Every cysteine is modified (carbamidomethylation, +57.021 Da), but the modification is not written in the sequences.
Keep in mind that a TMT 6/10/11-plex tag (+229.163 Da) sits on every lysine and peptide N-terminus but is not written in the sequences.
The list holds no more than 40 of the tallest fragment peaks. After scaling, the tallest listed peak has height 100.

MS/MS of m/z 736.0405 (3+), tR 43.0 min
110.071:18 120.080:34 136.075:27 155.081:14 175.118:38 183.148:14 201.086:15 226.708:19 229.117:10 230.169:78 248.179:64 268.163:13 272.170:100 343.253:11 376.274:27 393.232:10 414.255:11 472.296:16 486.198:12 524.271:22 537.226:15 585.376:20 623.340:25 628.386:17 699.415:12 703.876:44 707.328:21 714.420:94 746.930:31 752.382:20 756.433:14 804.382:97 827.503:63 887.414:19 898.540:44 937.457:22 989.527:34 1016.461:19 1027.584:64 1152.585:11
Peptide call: LELELAEVEM[Oxidation]PGLMACR
Chance of being right: 99%
PTMs: oxidation on M10 | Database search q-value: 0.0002 | Precursor neutral mass: 2205.100 Da
Explained peaks:
| m/z | ion |
|---|---|
| 175.118 | y1 |
| 230.169 | tag ion |
| 268.163 | PGL internal |
| 343.253 | b1 |
| 472.296 | b2 |
| 537.226 | y4 |
| 585.376 | b3 |
| 707.328 | y6 |
| 714.420 | b4 |
| 804.382 | y7 |
| 827.503 | b5 |
| 887.414 | y8-CH4SO |
| 898.540 | b6 |
| 1016.461 | y9-CH4SO |
| 1027.584 | b7 |

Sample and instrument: The analysed material came from Arabidopsis thaliana. Enzymatic digestion was performed using trypsin. Instrument: Q Exactive (fragmentation by HCD).